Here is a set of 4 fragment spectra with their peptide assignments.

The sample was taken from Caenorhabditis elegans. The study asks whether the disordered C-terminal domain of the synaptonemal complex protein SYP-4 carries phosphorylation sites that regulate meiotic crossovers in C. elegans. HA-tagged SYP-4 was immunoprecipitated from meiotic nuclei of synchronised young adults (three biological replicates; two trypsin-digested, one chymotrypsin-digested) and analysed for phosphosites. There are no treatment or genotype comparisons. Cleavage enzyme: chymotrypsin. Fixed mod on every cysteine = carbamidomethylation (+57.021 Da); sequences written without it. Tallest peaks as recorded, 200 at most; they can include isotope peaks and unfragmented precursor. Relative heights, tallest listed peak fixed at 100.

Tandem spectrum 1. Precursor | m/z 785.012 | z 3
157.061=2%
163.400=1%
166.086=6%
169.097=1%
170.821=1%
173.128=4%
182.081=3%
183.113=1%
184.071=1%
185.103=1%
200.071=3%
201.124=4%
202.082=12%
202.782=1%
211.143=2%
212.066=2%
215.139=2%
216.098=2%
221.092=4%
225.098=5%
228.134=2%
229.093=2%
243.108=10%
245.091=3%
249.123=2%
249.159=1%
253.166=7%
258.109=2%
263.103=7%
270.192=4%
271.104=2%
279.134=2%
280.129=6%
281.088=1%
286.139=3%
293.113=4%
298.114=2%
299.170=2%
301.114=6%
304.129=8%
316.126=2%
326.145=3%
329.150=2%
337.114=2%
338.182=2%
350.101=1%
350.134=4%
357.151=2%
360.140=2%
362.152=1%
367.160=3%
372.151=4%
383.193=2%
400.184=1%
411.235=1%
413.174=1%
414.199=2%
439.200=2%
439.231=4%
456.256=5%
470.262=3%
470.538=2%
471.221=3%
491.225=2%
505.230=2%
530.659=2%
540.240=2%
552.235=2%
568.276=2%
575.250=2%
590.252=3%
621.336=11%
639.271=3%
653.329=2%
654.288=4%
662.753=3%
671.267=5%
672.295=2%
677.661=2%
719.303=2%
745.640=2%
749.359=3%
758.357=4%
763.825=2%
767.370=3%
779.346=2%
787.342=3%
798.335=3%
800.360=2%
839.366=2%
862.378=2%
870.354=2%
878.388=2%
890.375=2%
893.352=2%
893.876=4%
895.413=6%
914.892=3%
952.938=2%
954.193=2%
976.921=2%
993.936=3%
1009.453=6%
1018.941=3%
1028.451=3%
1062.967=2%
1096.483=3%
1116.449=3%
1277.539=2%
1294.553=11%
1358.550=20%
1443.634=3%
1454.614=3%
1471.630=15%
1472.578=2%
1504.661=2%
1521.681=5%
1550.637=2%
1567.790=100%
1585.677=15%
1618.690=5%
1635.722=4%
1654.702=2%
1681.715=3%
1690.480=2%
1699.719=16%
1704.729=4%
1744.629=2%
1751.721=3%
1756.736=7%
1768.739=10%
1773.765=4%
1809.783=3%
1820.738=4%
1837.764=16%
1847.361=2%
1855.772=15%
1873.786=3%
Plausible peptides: {"NQNTSGRHNSM(+15.99)DLNNSSISNF": "99%"}
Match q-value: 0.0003
Organism: Caenorhabditis elegans
What each peak is:
- b12, 1358.550
- b15, 1699.719
- b17-H2O, 1855.772
- b13, 1471.630
- b14, 1585.677
- b12-CH4SO, 1294.553
- b2, 243.108
- b16-H2O, 1768.739
- y2-NH3, 263.103
- b9, 1009.453
- y1, 166.086
- b8, 895.413
- y2, 280.129
- b14-CH4SO, 1521.681
- b2-H2O, 225.098
- b12-NH3++, 671.267
- b15-CH4SO, 1635.722
- y3-NH3, 350.134
- b16++, 893.876
- b7, 758.357
- b17-CH4SO, 1809.783
- b10, 1096.483
- a13, 1443.634
- b17, 1873.786
- b15-H2O, 1681.715
- y14++, 798.335
- b18++, 993.936
- y3, 367.160
- b19-H2O++, 1028.451
- b13-NH3, 1454.614
- b8-NH3, 878.388
- NNS-H2O internal, 298.114
- NNS internal, 316.126
- b8-H2O++, 439.200
- b9++, 505.230
- b3, 357.151
- SM(+15.99)D internal, 350.101

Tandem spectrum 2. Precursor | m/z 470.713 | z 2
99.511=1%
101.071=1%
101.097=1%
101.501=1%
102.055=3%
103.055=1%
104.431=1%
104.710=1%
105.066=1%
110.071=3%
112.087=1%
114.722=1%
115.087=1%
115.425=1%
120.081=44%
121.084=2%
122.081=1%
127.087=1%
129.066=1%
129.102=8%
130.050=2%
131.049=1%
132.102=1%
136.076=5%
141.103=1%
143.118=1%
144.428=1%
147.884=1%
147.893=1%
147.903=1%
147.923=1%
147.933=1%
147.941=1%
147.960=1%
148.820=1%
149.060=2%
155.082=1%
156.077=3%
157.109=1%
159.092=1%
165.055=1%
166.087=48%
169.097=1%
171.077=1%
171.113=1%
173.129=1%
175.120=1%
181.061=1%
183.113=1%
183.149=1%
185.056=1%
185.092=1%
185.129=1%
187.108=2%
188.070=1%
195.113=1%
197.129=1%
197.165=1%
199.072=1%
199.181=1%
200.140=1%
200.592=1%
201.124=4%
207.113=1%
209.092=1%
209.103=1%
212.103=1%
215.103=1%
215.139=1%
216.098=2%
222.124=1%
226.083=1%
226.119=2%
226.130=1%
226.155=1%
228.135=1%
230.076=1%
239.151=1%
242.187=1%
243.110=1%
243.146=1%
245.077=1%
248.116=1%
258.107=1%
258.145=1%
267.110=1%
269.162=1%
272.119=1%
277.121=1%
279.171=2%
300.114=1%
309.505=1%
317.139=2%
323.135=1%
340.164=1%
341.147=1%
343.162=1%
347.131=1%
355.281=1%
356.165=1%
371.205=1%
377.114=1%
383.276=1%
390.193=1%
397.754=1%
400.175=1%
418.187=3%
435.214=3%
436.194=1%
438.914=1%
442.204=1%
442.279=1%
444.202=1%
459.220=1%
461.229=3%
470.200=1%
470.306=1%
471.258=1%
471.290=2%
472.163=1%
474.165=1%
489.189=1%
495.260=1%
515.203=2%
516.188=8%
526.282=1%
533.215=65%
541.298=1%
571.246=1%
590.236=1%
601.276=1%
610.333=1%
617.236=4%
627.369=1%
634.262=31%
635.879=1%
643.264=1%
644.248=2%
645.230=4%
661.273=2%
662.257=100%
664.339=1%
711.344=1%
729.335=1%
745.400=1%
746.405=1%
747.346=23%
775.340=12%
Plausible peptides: {"RCTDELF": "99%"}
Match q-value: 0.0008
Organism: Caenorhabditis elegans
What each peak is:
- b5, 662.257
- b4, 533.215
- y1, 166.087
- imm. F, 120.081
- a5, 634.262
- a6, 747.346
- b6, 775.340
- b4-NH3, 516.188
- b5-NH3, 645.230
- b3, 418.187
- imm. E, 102.055
- imm. F 13C, 121.084
- y2, 279.171
- b2, 317.139
- b4-H2O, 515.203
- b5-H2O, 644.248
- DE internal, 245.077
- b2-NH3, 300.114
- a3, 390.193
- imm. R-NH3, 112.087
- b3-H2O, 400.175
- b4++, 267.110
- b4-H2O++, 258.107
- CTD internal, 377.114

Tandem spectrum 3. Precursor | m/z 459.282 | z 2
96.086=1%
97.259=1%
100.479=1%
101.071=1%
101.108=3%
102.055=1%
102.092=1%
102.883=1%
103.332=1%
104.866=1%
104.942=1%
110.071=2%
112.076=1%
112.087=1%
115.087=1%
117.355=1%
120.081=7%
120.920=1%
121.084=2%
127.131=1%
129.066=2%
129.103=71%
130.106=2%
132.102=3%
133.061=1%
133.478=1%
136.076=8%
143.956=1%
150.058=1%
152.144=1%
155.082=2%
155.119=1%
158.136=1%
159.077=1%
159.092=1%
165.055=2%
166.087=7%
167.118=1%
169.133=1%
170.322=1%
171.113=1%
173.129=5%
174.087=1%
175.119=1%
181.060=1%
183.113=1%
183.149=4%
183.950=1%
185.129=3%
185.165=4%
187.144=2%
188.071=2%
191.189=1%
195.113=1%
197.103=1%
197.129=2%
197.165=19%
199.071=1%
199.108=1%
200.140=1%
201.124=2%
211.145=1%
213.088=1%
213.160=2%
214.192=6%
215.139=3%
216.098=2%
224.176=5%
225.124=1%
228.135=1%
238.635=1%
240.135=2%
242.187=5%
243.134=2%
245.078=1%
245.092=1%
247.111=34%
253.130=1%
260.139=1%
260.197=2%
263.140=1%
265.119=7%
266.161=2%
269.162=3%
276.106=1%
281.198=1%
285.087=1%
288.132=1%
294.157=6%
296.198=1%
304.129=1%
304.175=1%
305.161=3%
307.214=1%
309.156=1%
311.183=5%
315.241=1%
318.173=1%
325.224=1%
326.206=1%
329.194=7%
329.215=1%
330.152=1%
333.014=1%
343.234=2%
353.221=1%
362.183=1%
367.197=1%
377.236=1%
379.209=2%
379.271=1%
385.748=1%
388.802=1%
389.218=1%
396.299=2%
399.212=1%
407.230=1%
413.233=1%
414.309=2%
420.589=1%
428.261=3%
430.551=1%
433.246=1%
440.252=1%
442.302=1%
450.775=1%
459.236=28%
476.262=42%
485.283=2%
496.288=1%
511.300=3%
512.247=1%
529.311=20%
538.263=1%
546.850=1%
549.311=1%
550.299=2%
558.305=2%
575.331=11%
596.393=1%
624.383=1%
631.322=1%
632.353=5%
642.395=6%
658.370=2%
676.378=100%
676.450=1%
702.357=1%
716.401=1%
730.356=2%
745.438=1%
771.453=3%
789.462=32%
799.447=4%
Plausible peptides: {"KITVPGRF": "99%"}
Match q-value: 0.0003
Organism: Caenorhabditis elegans
What each peak is:
- y6, 676.378
- y4, 476.262
- y7, 789.462
- y5, 575.331
- y1, 166.087
- imm. F, 120.081
- a2, 214.192
- TV-CO internal, 173.129
- b2-H2O, 224.176
- b2, 242.187
- PGR internal, 311.183
- a1, 101.108
- y7-H2O, 771.453
- IT internal, 215.139
- y2-NH3, 305.161
- TV internal, 201.124
- VP internal, 197.129
- a4, 414.309
- y6-H2O, 658.370
- IT-CO internal, 187.144
- b3, 343.234
- y3, 379.209
- PG internal, 155.082
- y5-NH3, 558.305
- imm. F 13C, 121.084
- y4++, 238.635
- y3-NH3, 362.183
- y2-H2O, 304.175
- b3-NH3, 326.206
- TV-H2O internal, 183.113
- b4, 442.302
- a3, 315.241
- imm. R-NH3, 112.087
- VP-CO internal, 169.133
- b3-H2O, 325.224

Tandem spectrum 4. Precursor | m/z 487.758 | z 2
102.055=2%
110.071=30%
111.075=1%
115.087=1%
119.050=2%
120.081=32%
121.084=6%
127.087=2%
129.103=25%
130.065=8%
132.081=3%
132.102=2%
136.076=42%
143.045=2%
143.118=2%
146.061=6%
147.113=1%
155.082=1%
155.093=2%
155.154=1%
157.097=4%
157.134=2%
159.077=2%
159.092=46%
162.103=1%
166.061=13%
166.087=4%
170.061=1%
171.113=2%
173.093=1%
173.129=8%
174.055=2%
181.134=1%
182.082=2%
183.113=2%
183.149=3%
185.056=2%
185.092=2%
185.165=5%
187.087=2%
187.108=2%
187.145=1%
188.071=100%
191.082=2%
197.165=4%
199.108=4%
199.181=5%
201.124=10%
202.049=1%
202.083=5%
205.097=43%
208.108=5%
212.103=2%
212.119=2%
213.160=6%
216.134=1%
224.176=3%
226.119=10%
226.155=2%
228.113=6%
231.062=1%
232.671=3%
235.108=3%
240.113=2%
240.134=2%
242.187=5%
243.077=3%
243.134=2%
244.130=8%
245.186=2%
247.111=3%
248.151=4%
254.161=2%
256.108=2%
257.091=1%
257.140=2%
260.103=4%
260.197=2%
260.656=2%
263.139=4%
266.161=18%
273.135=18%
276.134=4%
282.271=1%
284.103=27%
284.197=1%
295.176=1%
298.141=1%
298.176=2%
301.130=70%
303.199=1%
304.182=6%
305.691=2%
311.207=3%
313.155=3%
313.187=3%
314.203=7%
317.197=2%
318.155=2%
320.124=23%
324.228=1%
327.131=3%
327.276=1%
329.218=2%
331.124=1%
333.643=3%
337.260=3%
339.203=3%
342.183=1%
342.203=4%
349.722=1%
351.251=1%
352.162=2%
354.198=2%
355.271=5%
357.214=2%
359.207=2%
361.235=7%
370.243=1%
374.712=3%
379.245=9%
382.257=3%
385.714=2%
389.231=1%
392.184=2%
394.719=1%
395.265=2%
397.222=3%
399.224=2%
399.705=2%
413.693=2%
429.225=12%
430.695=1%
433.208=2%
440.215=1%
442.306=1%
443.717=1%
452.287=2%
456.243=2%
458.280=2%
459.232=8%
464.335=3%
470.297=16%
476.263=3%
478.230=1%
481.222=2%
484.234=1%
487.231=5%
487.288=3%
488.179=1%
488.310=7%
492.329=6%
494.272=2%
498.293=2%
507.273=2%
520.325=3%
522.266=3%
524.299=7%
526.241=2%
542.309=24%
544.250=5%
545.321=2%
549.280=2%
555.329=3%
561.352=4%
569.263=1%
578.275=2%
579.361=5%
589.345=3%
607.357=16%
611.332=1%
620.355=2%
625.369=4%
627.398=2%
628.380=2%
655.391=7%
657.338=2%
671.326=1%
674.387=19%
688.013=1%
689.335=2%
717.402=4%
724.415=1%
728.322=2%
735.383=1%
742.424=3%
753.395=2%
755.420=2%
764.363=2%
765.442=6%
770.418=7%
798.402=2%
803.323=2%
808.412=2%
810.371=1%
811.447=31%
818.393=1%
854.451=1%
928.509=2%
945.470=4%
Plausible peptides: {"YHKLLDW": "99%"}
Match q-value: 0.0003
Organism: Caenorhabditis elegans
What each peak is:
- b2, 301.130
- imm. W, 159.092
- y1, 205.097
- imm. Y, 136.076
- y6, 811.447
- imm. H, 110.071
- b4, 542.309
- y2, 320.124
- y5, 674.387
- a2, 273.135
- HK internal, 266.161
- KLLD internal, 470.297
- b3, 429.225
- HKL internal, 379.245
- b5, 655.391
- b6, 770.418
- b4-H2O, 524.299
- HKLL internal, 492.329
- KLL internal, 355.271
- KL internal, 242.187
- LLD internal, 342.203
- a6, 742.424
- y6-H2O++, 397.222
- b6++, 385.714
- y3, 433.208
- a5, 627.398
- b6-NH3, 753.395
- y1-H2O, 187.087
- imm. H 13C, 111.075